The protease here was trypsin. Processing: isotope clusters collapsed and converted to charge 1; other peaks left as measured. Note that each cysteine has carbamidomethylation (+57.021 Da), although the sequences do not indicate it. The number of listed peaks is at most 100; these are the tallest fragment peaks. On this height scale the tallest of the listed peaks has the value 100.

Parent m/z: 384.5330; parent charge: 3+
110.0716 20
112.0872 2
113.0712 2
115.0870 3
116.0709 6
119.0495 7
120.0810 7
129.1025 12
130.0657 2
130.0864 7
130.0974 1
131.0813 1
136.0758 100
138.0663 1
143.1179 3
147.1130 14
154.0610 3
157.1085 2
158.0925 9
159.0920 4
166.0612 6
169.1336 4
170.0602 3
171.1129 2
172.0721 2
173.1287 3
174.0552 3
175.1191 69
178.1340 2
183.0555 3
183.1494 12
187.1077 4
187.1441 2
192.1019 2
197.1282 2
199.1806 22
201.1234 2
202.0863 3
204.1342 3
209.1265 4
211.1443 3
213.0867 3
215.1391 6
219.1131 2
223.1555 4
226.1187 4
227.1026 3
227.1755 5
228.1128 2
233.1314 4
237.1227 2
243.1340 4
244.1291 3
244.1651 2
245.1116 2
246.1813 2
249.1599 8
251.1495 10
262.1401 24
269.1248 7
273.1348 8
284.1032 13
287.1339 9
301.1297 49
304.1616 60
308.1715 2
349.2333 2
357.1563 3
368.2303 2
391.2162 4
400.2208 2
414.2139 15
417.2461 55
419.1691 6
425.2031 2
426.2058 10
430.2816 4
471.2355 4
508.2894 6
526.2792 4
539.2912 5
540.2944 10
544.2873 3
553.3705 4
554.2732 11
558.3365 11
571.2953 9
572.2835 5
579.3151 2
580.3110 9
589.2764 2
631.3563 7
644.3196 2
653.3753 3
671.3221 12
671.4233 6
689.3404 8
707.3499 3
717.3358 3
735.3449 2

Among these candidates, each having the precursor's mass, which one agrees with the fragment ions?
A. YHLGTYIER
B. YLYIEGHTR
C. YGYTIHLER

A; YHLGTYIER.

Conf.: 0.99
Peaks accounted for: 110.0716 imm(H), 112.0872 imm(R-NH3), 136.0758 imm(Y), 143.1179 int. LG-CO, 157.1085 y1-H2O, 158.0925 y1-NH3, 171.1129 int. LG, 175.1191 y1, 209.1265 y3++, 215.1391 int. IE-CO, 223.1555 int. HL-CO, 243.1340 int. IE, 251.1495 int. HL, 273.1348 a2, 287.1339 y2-NH3, 301.1297 b2, 304.1616 y2, 308.1715 int. HLG, 400.2208 y3-NH3, 414.2139 b3, 417.2461 y3, 471.2355 b4, 544.2873 a5, 554.2732 b5-H2O, 572.2835 b5, 580.3110 y4, 707.3499 a6, 717.3358 b6-H2O, 735.3449 b6